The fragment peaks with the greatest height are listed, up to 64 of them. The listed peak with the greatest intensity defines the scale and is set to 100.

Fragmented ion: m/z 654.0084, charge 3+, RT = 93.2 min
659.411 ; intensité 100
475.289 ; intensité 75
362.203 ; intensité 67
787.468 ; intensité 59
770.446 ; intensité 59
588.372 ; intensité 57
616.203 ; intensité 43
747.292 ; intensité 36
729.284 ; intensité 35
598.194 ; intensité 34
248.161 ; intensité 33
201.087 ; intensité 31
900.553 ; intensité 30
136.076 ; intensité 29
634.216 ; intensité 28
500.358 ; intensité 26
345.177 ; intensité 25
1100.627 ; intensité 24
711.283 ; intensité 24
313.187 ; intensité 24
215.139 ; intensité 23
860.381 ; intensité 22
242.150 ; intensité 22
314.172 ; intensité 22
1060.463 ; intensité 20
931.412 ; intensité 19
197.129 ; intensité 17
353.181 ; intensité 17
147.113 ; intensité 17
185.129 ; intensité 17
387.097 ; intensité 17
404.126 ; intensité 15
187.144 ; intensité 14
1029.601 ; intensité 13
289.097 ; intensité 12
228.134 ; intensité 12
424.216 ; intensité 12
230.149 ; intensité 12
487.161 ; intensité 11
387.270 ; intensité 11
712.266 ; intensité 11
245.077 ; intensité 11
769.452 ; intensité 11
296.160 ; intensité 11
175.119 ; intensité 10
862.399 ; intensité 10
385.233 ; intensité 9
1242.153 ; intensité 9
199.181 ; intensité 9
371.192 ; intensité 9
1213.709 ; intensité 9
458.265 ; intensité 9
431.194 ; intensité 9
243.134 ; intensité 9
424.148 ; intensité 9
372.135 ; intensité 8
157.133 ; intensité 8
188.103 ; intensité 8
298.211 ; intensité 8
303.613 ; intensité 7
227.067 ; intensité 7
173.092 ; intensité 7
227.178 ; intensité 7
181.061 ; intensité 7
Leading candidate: EDC[Carbamidomethyl]QTLIAELQALLNTK
Posterior probability: 0.99
Mods: carbamidomethylation on C3
Molecular formula: C83H142N22O30S
Explained intensity: 82%
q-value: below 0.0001
Fragment ions: {"659.411": "y6", "475.289": "y4", "362.203": "y3", "787.468": "y7", "770.446": "y7-NH3", "588.372": "y5", "616.203": "b5-H2O", "747.292": "b6", "729.284": "b6-H2O", "248.161": "y2", "201.087": "internal AE", "900.553": "y8", "634.216": "b5", "345.177": "y3-NH3", "1100.627": "y10", "313.187": "internal LQA", "215.139": "internal TL", "860.381": "b7", "242.150": "internal LQ", "314.172": "internal IAE", "1060.463": "b9", "931.412": "b8", "197.129": "internal TL-H2O", "353.181": "internal ELQ-H2O", "147.113": "y1", "185.129": "internal IA", "387.097": "b3-H2O", "404.126": "internal DC[Carbamidomethyl]Q", "187.144": "internal TL-CO", "1029.601": "y9", "289.097": "internal C[Carbamidomethyl]Q", "228.134": "internal LN", "230.149": "y2-H2O", "245.077": "b2", "769.452": "y7-H2O", "296.160": "internal IAE-H2O", "385.233": "y7-H2O 2+", "371.192": "internal ELQ", "1213.709": "y11", "458.265": "y4-NH3", "243.134": "internal EL", "157.133": "internal IA-CO", "298.211": "internal LIA", "227.067": "b2-H2O", "173.092": "y3-NH3 2+"}

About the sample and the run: Proteolytic enzyme: trypsin. The technique used to fragment the peptides was HCD.